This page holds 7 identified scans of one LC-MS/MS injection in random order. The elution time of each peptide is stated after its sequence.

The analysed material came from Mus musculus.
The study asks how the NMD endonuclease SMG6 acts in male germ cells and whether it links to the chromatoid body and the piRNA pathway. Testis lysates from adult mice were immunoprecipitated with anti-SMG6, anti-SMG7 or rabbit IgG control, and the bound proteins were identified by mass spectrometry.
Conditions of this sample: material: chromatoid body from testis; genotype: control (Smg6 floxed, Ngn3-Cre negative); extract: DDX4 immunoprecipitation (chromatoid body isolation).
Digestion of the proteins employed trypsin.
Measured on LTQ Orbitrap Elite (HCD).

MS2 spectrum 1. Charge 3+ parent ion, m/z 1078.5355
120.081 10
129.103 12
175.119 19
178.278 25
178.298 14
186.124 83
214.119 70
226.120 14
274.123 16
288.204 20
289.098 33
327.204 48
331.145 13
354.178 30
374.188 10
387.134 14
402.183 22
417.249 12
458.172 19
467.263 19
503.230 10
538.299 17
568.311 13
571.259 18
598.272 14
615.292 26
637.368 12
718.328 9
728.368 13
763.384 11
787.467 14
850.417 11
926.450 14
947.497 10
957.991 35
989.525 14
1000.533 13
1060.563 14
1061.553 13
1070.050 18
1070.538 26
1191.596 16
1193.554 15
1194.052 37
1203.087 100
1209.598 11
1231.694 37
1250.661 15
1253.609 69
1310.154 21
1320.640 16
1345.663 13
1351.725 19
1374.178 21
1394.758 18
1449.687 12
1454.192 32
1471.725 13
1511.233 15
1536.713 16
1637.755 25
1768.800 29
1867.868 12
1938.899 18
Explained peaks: [(175.119, "y(1) +R"), (288.204, "y(2) +I"), (417.249, "y(3) +E"), (787.467, "y(6) +ELK"), (989.525, "y(8) +SD"), (1060.563, "y(9) +A"), (1191.596, "y(10) +M"), (1320.640, "y(11) +E"), (1449.687, "y(12) +E"), (1536.713, "y(13) +S"), (1637.755, "y(14) +T"), (1768.800, "y(15) +M"), (1867.868, "y(16) +V"), (1938.899, "y(17) +A"), (1203.087, "y(21)++"), (1253.609, "y(22)++ +T"), (1310.154, "y(23)++ +I"), (1345.663, "y(24)++ +A"), (1374.178, "y(25)++ +G"), (1454.192, "y(26)++ +C(cam)"), (214.119, "b(2) +NV"), (327.204, "b(3) +L"), (615.292, "b(6) +C(cam)GA"), (728.368, "b(7) +I"), (598.272, "b(6)-NH3"), (186.124, "a(2)"), (226.120, "internal PQ"), (274.123, "internal LC(cam)"), (289.098, "internal C(cam)GA"), (331.145, "internal LC(cam)G"), (354.178, "internal PQQ"), (402.183, "internal LC(cam)GA"), (467.263, "internal PQQI"), (538.299, "internal PQQIA"), (637.368, "internal PQQIAV")]
Possible peptides:
* NVLC(cam)GAITPQQIAVMTSEEMASDELKEIR - secure, 99%
Retention time: 32.1 min

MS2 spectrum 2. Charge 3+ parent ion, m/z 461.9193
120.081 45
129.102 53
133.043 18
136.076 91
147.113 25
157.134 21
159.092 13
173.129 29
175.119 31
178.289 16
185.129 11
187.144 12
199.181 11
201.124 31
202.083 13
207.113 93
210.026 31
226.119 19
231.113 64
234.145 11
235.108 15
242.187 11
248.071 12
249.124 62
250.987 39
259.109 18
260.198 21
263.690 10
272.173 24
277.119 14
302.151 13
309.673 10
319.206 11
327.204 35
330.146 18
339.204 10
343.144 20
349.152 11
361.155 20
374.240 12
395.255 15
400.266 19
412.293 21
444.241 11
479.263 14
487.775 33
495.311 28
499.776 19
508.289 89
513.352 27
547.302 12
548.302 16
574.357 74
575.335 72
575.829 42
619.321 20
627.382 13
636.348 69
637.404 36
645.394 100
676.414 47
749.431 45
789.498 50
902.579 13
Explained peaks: [(175.119, "y(1) +R"), (272.173, "y(2) +P"), (400.266, "y(3) +K"), (513.352, "y(4) +L"), (676.414, "y(5) +Y"), (789.498, "y(6) +L"), (395.255, "y(6)++"), (902.579, "y(7) +I"), (495.311, "y(8)++ +S"), (235.108, "b(2) +AY"), (207.113, "a(2)"), (343.144, "internal C(cam)SI-H2O"), (361.155, "internal C(cam)SI"), (133.043, "imm C(cam)"), (136.076, "imm Y")]
Possible peptides:
* AYC(cam)SILYLKPR - secure, 99%
Likely also present: IKAVPQLQGYLR, 3+, precursor 462.61. Ions: b(2) 242.187, b(4) 412.293, y(4) 508.289, y(5) 636.348, b(6) 637.404, y(6) 749.431
Retention time: 18.0 min

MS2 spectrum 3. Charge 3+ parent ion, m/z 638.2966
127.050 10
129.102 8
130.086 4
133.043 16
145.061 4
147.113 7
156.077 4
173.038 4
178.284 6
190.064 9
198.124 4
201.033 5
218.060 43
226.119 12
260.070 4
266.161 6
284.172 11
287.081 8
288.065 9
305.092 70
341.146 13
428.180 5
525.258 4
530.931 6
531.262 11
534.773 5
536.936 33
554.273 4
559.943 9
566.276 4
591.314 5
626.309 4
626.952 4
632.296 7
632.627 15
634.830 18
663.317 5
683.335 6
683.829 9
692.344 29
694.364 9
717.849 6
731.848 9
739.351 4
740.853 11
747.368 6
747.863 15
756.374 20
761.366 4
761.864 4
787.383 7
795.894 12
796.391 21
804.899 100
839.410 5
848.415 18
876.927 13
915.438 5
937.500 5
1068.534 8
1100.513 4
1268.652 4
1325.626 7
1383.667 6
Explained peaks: [(147.113, "y(1) +K"), (284.172, "y(2) +H"), (694.364, "y(6)"), (937.500, "y(8) +SR"), (1068.534, "y(9) +M"), (534.773, "y(9)++"), (591.314, "y(10)++ +L"), (1268.652, "y(11) +S"), (634.830, "y(11)++"), (692.344, "y(12)++ +D"), (756.374, "y(13)++ +Q"), (804.899, "y(14)++ +P"), (536.936, "y(14)+++"), (848.415, "y(15)++ +S"), (876.927, "y(16)++ +G"), (218.060, "b(2) +C(cam)G"), (305.092, "b(3) +S"), (129.102, "y(1)-H2O"), (130.086, "y(1)-NH3"), (266.161, "y(2)-H2O"), (683.335, "y(12)-H2O++"), (683.829, "y(12)-NH3++"), (747.368, "y(13)-H2O++"), (747.863, "y(13)-NH3++"), (795.894, "y(14)-H2O++"), (796.391, "y(14)-NH3++"), (839.410, "y(15)-H2O++"), (287.081, "b(3)-H2O"), (133.043, "a(1)"), (190.064, "a(2)"), (632.296, "precursor-H2O+++"), (632.627, "precursor-NH3+++"), (127.050, "internal GS-H2O"), (145.061, "internal GS"), (198.124, "internal PQ-CO"), (226.119, "internal PQ"), (341.146, "internal PQD"), (428.180, "internal SPQD")]
Possible peptides:
* C(cam)GSPQDSLMSRPANQHK - secure, 99%
Retention time: 9.3 min

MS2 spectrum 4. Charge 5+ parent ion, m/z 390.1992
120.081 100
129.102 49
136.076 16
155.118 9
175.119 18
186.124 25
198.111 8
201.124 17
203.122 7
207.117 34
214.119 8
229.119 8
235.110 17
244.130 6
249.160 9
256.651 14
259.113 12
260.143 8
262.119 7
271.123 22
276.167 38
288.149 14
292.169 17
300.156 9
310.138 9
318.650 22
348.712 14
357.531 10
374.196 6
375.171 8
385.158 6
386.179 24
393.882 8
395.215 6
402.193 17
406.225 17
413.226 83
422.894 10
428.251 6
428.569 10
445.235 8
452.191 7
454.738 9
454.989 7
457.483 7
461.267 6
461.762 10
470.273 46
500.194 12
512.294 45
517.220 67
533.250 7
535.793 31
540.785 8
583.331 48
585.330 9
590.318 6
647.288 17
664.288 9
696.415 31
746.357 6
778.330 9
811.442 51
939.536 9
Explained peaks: [(175.119, "y(1) +R"), (276.167, "y(2) +T"), (413.226, "y(3) +H"), (207.117, "y(3)++"), (512.294, "y(4) +V"), (256.651, "y(4)++"), (583.331, "y(5) +A"), (292.169, "y(5)++"), (696.415, "y(6) +L"), (348.712, "y(6)++"), (811.442, "y(7) +D"), (406.225, "y(7)++"), (939.536, "y(8) +K"), (470.273, "y(8)++"), (535.793, "y(9)++ +M"), (357.531, "y(9)+++"), (585.330, "y(10)++ +V"), (428.569, "y(11)+++ +N"), (288.149, "b(2) +MR"), (402.193, "b(3) +N"), (517.220, "b(4) +D"), (259.113, "b(4)++"), (664.288, "b(5) +F"), (778.330, "b(6) +N"), (395.215, "y(3)-H2O"), (198.111, "y(3)-H2O++"), (461.267, "y(8)-H2O++"), (461.762, "y(8)-NH3++"), (271.123, "b(2)-NH3"), (500.194, "b(4)-NH3"), (374.196, "a(3)"), (186.124, "internal NV-CO"), (201.124, "internal DL-CO"), (214.119, "internal NV"), (229.119, "internal DL"), (244.130, "internal KD"), (260.143, "internal MK"), (262.119, "internal FN"), (300.156, "internal DLA"), (375.171, "internal MKD"), (386.179, "internal RND"), (428.251, "internal KDLA"), (533.250, "internal RNDF"), (120.081, "imm F")]
Possible peptides:
* MRNDFNVMKDLAVHTR - secure, 99%
Retention time: 17.9 min

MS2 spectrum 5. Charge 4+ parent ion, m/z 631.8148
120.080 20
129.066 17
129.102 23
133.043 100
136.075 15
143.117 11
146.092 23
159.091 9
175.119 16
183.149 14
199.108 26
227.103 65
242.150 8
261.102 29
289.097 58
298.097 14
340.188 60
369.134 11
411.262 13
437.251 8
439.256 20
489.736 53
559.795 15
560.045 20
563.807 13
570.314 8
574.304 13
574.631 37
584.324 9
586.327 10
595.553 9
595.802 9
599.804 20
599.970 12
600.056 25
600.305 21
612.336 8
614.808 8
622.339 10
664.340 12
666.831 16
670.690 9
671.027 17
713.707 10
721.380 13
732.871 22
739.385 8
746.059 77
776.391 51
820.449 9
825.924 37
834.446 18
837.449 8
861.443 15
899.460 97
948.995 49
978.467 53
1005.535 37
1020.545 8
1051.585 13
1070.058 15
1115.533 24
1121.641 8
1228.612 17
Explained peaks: [(175.119, "y(1) +R"), (437.251, "y(3) +YV"), (584.324, "y(4) +F"), (721.380, "y(5) +H"), (978.467, "y(7) +PC(cam)"), (489.736, "y(7)++"), (1115.533, "y(8) +H"), (1228.612, "y(9) +I"), (614.808, "y(9)++"), (664.340, "y(10)++ +V"), (732.871, "y(11)++ +H"), (776.391, "y(12)++ +S"), (825.924, "y(13)++ +V"), (899.460, "y(14)++ +F"), (599.970, "y(14)+++"), (948.995, "y(15)++ +V"), (1005.535, "y(16)++ +L"), (670.690, "y(16)+++"), (1070.058, "y(17)++ +E"), (713.707, "y(17)+++"), (746.059, "y(18)+++ +P"), (559.795, "y(18)++++"), (599.804, "y(19)++++ +C(cam)"), (129.066, "b(2) +AG"), (289.097, "b(3) +C(cam)"), (261.102, "a(3)"), (199.108, "internal PE-CO"), (227.103, "internal PE"), (298.097, "internal C(cam)H"), (340.188, "internal PEL"), (439.256, "internal PELV"), (586.327, "internal PELVF"), (120.080, "imm F"), (133.043, "imm C(cam)"), (136.075, "imm Y"), (560.045, "y(18)++++ iso1"), (600.056, "y(19)++++ iso1"), (600.305, "y(19)++++ iso2"), (671.027, "y(16)+++ iso1")]
Possible peptides:
* AGC(cam)PELVFVSHVIHPC(cam)HFYVR - secure, 99%
Retention time: 24.2 min

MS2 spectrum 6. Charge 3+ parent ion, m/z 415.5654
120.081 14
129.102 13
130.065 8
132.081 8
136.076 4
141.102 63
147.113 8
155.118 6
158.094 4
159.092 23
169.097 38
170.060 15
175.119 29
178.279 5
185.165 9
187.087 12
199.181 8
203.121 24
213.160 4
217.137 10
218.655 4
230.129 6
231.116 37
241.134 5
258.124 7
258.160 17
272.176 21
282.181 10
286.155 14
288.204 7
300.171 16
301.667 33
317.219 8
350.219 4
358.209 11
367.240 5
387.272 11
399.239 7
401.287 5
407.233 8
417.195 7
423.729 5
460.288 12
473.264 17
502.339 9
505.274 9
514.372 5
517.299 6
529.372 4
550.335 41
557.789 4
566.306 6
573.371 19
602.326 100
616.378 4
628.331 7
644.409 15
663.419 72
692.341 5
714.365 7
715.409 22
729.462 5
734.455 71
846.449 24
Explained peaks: [(175.119, "y(1) +R"), (505.274, "y(4) +SKD"), (602.326, "y(5) +P"), (301.667, "y(5)++"), (715.409, "y(6) +I"), (358.209, "y(6)++"), (846.449, "y(7) +M"), (423.729, "y(7)++"), (473.264, "y(8)++ +V"), (566.306, "y(9)++ +W"), (300.171, "b(2) +LW"), (399.239, "b(3) +V"), (158.094, "y(1)-NH3"), (557.789, "y(9)-NH3++"), (272.176, "a(2)"), (417.195, "internal WVM"), (159.092, "imm W")]
Possible peptides:
* LWVMIPSKDR - secure, 99%
Retention time: 18.6 min

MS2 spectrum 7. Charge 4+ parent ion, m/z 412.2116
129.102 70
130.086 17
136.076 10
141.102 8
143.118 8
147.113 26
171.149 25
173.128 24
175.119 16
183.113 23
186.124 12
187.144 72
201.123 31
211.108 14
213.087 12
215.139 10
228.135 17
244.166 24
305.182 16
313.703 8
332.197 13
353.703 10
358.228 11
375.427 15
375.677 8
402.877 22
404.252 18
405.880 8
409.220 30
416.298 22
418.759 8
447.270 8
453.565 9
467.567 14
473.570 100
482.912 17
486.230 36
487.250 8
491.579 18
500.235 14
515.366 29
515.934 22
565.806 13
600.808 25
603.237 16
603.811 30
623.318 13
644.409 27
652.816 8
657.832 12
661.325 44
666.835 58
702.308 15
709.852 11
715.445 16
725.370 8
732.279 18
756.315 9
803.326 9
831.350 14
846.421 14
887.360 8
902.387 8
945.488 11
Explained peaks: [(147.113, "y(1) +K"), (305.182, "y(3) +SA"), (404.252, "y(4) +V"), (332.197, "y(6)++ +MK"), (603.811, "y(10)++"), (402.877, "y(10)+++"), (661.325, "y(11)++ +D"), (709.852, "y(12)++ +P"), (473.570, "y(12)+++"), (228.135, "b(2) +IN"), (129.102, "y(1)-H2O"), (130.086, "y(1)-NH3"), (201.123, "y(2)-NH3"), (652.816, "y(11)-NH3++"), (211.108, "b(2)-NH3"), (756.315, "internal PDEREE")]
Possible peptides:
* INPDEREEMKVSAK - secure, 99%
Likely also present: VVDRDSEEAEVIRK, 4+, precursor 411.97. Ions: y(3) 416.298, y(4) 515.366, y(5) 644.409, y(6) 715.445
Retention time: 9.3 min